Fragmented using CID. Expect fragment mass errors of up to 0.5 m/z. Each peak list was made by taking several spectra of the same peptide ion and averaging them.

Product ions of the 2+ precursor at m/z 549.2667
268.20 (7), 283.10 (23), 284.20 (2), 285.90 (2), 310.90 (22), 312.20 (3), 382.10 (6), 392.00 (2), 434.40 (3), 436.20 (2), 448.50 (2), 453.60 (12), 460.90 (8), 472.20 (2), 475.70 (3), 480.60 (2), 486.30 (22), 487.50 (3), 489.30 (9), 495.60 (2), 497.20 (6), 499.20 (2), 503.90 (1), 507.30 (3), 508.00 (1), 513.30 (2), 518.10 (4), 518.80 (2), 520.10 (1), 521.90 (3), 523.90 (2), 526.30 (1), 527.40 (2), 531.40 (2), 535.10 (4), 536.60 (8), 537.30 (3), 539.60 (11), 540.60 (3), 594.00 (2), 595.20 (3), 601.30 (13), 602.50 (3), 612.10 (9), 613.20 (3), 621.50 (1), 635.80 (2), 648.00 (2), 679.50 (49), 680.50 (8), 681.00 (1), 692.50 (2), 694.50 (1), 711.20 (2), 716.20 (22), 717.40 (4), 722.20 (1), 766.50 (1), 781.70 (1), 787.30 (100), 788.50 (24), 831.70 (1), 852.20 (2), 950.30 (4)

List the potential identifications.
FYADDPTIR, 0.99

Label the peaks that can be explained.
486.30,y4
601.30,y5
716.20,y6
787.30,y7
950.30,y8
475.70,y8++
310.90,b2
382.10,b3
497.20,b4
612.10,b5
283.10,a2
613.20,b5 iso1

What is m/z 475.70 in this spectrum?
The peak at m/z 475.70 is y8++: the last 8 residues (YADDPTIR), charge 2+.

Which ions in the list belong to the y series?
y4, y5, y6, y7 and y8.

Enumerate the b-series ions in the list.
b2, b3, b4 and b5.